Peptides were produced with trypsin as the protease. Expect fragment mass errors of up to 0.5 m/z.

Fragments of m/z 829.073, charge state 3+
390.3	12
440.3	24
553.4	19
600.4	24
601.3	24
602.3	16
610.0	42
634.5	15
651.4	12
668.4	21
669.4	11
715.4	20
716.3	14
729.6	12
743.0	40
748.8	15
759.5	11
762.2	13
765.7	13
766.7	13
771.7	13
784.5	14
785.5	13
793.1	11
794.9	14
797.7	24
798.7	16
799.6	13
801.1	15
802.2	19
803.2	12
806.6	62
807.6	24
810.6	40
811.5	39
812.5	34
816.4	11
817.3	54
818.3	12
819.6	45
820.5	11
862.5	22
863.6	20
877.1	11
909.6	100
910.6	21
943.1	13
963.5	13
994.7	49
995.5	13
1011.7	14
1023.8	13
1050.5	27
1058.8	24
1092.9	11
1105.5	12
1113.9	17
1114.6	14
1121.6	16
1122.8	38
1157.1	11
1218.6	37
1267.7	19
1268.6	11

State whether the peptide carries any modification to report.
No.

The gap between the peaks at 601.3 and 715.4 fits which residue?
The gap amounts to 114.1; the matching residue is asparagine (N) at residue mass 114.0.

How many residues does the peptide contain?
Residues: 23.

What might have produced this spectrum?
LQQQGIPAKGDMPASTFNPEAER
Posterior probability: 99%
Alternative assignments: none close

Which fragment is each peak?
909.6	y17++
994.7	y19++
610.0	y11++
1122.8	y21++
1218.6	y11
1050.5	y9
601.3	y5
1058.8	y20++
862.5	y7
668.4	b6
715.4	y6
1267.7	b12
1121.6	y10
634.5	b12++
963.5	y8
762.2	b15++
943.1	b18++
1268.6	b12 iso1
669.4	b6 iso1
877.1	b17-H2O++